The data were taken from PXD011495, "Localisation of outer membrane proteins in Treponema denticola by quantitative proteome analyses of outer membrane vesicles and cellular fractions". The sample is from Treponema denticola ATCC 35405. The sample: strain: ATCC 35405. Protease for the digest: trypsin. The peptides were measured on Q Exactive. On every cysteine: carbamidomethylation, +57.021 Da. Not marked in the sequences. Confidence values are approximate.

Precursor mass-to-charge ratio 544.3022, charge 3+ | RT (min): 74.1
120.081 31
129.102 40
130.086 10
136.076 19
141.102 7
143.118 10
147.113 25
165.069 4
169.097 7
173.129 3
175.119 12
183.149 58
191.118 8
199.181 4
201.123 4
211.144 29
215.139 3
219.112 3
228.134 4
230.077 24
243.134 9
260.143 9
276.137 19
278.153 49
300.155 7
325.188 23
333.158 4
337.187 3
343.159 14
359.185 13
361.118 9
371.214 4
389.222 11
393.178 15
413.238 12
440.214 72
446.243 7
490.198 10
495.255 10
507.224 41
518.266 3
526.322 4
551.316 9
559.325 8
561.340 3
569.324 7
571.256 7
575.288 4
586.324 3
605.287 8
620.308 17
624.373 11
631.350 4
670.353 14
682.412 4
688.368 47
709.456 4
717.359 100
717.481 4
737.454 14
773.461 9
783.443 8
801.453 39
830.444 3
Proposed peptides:
  M(ox)KLELGIIPINDMK, 0.99
Modifications: oxidation on M1 | Matched intensity: 80% | Bonds covered: 12 of 13 | From protein: Glycine reductase complex proprotein GrdE2 (grdE-2, Q73KU7) | Protein positions: 1-14 | Taxon: Treponema denticola | Stretches of unproven order: M1-K2
Identified fragments:
y6: 717.359
int PIND: 440.214
int IP-CO: 183.149
y2: 278.153
b6: 688.368
y4: 507.224
y1-H2O: 129.102
b7: 801.453
int IP: 211.144
y1: 147.113
int ND: 230.077
int PIN: 325.188
b2: 276.137
y5: 620.308
y3: 393.178
int IND: 343.159
b7-CH4SO: 737.454
b6-H2O: 670.353
y6++: 359.185
int LELG: 413.238
b3: 389.222
b6-CH4SO: 624.373
y1-NH3: 130.086
y4-NH3: 490.198
a7: 773.461
y2-H2O: 260.143
int LE: 243.134
int NDM: 361.118
b7-H2O: 783.443
int PINDM: 571.256
int ELG: 300.155
int IN: 228.134
b3-H2O: 371.214
b5: 631.350
int LE-CO: 215.139
y7: 830.444
b4: 518.266